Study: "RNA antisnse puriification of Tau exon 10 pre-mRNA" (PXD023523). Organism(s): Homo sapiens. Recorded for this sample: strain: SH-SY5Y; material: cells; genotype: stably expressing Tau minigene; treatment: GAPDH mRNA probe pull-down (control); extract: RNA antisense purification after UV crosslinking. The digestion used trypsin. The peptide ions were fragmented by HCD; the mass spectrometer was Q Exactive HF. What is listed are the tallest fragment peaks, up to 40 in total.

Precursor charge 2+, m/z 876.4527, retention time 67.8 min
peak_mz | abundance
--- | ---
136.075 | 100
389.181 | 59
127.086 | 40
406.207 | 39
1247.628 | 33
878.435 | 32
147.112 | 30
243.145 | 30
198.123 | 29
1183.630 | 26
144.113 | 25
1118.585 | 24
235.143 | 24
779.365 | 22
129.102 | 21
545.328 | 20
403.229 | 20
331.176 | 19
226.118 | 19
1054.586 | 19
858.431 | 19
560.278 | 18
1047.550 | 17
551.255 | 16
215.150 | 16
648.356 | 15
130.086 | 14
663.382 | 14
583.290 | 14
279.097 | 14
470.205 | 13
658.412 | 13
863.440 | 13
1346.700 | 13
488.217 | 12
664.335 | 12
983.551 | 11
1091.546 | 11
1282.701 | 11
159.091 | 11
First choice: K[+43.0058]AYVEANQM[+15.9949]LGDLIK (prob. 90%)
PTMs: carbamylation on K1 and oxidation on M9
Molecular formula: C76H126N20O25S
Explained intensity: 62%
Bond coverage: 9 of 14
Taxon: Homo sapiens
Neutral mass: 1750.891 Da
Identified fragments: y1-H2O at 129.102, y1-NH3 at 130.086, Y immonium at 136.075, a1 at 144.113, y1 at 147.112, a2 at 215.150, b2-NH3 at 226.118, b2 at 243.145, b3-NH3 at 389.181, y7++ at 403.229, b3 at 406.207, y5 at 545.328, y6 at 658.412, y9-CH4SO at 983.551, y9 at 1047.550, y10-CH4SO at 1054.586, y10 at 1118.585, y11-CH4SO at 1183.630, y11 at 1247.628, y12-CH4SO at 1282.701, y12 at 1346.700